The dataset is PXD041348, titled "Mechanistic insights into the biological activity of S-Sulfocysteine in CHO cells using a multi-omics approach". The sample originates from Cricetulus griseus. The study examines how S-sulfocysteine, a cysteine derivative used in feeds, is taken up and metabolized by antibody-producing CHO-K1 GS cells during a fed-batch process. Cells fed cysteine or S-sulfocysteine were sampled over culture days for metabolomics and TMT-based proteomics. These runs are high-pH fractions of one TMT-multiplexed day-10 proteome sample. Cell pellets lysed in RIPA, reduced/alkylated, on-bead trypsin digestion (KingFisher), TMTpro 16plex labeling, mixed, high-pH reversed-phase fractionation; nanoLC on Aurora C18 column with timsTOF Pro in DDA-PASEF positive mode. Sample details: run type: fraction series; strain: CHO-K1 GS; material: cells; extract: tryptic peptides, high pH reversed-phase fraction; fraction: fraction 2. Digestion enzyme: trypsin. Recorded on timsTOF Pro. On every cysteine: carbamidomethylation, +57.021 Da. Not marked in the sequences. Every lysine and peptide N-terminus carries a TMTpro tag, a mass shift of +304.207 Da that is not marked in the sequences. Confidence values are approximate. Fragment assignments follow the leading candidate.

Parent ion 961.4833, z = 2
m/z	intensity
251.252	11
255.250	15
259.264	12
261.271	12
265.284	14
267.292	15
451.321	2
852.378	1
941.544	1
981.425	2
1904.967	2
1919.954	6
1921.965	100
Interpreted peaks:
451.321: y1 +K
941.544: y5
852.378: b5
981.425: b6 +E
1921.965: parent
Assignment: ASNCDEPMYVK (prob. 90%)
PTMs: only the fixed ones | Chemical formula: C70[13C]14H134N16[15N]4O26S2 | Monoisotopic mass: 1920.9571 Da | Precursor error: -2.6 ppm | Bonds covered: 3 of 10 | Precursor neutral mass: 1920.952 Da | Termini: one end was not made by the enzyme